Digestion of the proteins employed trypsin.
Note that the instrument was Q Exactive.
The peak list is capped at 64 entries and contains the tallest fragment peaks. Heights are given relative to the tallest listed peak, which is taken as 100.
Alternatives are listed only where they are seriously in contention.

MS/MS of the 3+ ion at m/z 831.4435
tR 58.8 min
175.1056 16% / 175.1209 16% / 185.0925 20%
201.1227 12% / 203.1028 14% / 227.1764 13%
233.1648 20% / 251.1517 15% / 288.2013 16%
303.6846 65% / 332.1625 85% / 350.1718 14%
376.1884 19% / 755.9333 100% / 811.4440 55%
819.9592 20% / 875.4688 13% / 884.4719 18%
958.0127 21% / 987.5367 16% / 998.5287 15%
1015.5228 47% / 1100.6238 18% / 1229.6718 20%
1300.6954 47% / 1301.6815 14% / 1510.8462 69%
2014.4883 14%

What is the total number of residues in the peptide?
Number of residues: 21.

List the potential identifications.
#1 TTFLDFEQPIAELEAKIEELR (highly likely, 90%)

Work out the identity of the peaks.
175.1056: a2; 175.1209: y1; 185.0925: b2-H2O; 203.1028: b2; 288.2013: y2; 332.1625: b3-H2O; 350.1718: b3; 376.1884: internal FLD; 755.9333: y13++; 811.4440: y14-NH3++; 819.9592: y14++; 875.4688: y15-H2O++; 884.4719: y15++; 958.0127: y16++; 987.5367: y8; 1015.5228: y17++; 1100.6238: y9; 1229.6718: y10; 1300.6954: y11; 1510.8462: y13

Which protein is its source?
Acetyl-coenzyme A carboxylase carboxyl transferase subunit alpha (accA, A0A0J5WQG3, Burkholderia cepacia), residues 3 to 23; number of other genes with the same peptide: 1.

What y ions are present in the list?
y1, y2, y8, y9, y10, y11, y13, y14, y15, y16 and y17.

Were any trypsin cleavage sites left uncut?
Missed cleavage count: 1; located after K16.